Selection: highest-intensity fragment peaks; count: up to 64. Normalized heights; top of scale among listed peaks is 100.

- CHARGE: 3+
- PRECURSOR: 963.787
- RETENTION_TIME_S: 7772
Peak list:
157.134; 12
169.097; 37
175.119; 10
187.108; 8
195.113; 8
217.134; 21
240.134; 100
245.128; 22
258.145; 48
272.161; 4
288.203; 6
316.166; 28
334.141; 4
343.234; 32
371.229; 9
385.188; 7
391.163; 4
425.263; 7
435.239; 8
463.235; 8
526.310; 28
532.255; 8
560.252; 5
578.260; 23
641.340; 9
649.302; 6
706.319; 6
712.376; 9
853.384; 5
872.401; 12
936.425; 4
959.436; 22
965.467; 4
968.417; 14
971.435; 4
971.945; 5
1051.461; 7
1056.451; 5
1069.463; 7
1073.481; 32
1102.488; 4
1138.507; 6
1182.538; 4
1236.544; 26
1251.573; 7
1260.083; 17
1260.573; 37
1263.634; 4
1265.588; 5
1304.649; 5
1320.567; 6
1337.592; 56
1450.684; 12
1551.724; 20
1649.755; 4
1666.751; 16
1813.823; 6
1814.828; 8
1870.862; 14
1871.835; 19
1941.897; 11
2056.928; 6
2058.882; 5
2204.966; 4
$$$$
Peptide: VSAIPFAFDAGFDTITYNSC(cam)ADTHLR (0.99)
Molecular formula: C129H189N33O41S
Theoretical neutral mass: 2888.3439 Da
Explained intensity: 72%
Backbone bonds with an ion: 20 of 25
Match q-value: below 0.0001
Protein: Uncharacterized protein (B9G79_00800, A0A1Z3N400)
Protein's organism: Bdellovibrio bacteriovorus
Measured neutral mass: 2888.339 Da
Identified fragments: b3-H2O 240.134, y11 1337.592, b3 258.145, b2-H2O 169.097, a4 343.234, y9 1073.481, y4 526.310, int(PFA) 316.166, y10 1236.544, int(PFAFD) 578.260, y8 959.436, int(PF) 245.128, int(PF-CO) 217.134, y13 1551.724, y14 1666.751, y12 1450.684, y7 872.401, y1 175.119, b4 371.229, y5 641.340, y6 712.376, int(PFAF) 463.235, y15+i 1814.828, b2 187.108, y3 425.263, y2 288.203, y11-NH3 1320.567, y15 1813.823, int(PFAFDA) 649.302, y9-NH3 1056.451, int(FDAG) 391.163, int(SAI) 272.161, int(AFD) 334.141, y19²⁺ 1102.488, y17²⁺ 971.435

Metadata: Sample conditions: organism: Bdellovibrio bacteriovorus; material: cells; extract: whole cell extract; method: Q Exactive, HCD, 120 min gradient. The enzyme used for digestion was trypsin. Fragmentation technique: HCD.